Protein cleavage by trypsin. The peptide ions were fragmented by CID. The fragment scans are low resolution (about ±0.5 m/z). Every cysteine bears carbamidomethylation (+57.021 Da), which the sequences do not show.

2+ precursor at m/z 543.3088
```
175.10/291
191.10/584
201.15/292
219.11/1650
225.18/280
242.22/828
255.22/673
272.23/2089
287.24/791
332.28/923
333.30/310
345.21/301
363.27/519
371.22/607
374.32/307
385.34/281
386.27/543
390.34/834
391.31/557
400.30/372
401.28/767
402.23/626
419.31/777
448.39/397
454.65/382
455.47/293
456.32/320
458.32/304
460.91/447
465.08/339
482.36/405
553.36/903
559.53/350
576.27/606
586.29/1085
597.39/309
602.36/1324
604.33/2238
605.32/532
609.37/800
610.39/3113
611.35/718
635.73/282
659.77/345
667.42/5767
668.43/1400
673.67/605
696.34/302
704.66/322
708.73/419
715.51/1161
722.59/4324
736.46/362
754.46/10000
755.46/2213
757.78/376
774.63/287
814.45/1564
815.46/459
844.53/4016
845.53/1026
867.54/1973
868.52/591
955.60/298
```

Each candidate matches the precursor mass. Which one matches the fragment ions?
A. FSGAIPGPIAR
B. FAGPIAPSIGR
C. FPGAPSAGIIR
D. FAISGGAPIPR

D.

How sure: confident
Ions assigned:
175.10: y1
191.10: a2
201.15: b2-H2O
219.11: b2
255.22: y2-NH3
272.23: y2
332.28: b3
385.34: y3
401.28: b4-H2O
419.31: b4
458.32: b5-H2O
482.36: y4
553.36: y5
586.29: b7-H2O
604.33: b7
605.32: b7 M+1
610.39: y6
611.35: y6 M+1
667.42: y7
668.43: y7 M+1
736.46: y8-H2O
754.46: y8
755.46: y8 M+1
814.45: b9
815.46: b9 M+1
867.54: y9
868.52: y9 M+1